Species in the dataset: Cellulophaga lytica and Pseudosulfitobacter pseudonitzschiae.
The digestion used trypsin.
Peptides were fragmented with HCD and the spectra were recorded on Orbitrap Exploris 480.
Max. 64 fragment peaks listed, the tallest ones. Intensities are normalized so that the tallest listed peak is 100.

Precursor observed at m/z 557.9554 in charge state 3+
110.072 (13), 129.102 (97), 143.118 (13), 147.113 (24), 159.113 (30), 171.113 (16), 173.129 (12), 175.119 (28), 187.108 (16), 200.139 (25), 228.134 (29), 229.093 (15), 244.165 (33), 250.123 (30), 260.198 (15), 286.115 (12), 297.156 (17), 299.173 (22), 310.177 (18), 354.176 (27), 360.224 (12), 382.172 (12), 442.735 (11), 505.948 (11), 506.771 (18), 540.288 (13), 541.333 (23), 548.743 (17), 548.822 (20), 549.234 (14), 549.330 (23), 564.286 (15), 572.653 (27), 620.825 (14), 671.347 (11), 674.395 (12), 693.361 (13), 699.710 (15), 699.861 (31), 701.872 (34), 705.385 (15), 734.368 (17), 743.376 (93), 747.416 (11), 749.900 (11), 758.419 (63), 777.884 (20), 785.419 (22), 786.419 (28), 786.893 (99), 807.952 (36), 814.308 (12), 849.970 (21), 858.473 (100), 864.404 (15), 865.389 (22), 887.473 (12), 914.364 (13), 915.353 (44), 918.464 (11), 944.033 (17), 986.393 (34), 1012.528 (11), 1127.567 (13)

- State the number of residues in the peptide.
  Its length is 15 residues.

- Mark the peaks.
  147.113 [y1 +K] | 244.165 [y2 +P] | 747.416 [y6] | 1012.528 [y8 +HQ] | 506.771 [y8(2+)] | 1127.567 [y9 +D] | 564.286 [y9(2+)] | 620.825 [y10(2+) +I] | 671.347 [y11(2+) +T] | 699.861 [y12(2+) +G] | 743.376 [y13(2+) +S] | 786.893 [y14(2+) +S] | 187.108 [b2 +VS] | 129.102 [y1-H2O] | 734.368 [y13-H2O(2+)] | 777.884 [y14-H2O(2+)] | 159.113 [a2] | 110.072 [imm. H]

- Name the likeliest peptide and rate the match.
  VSSGTIDHQFKNNPK (prob. 0.99)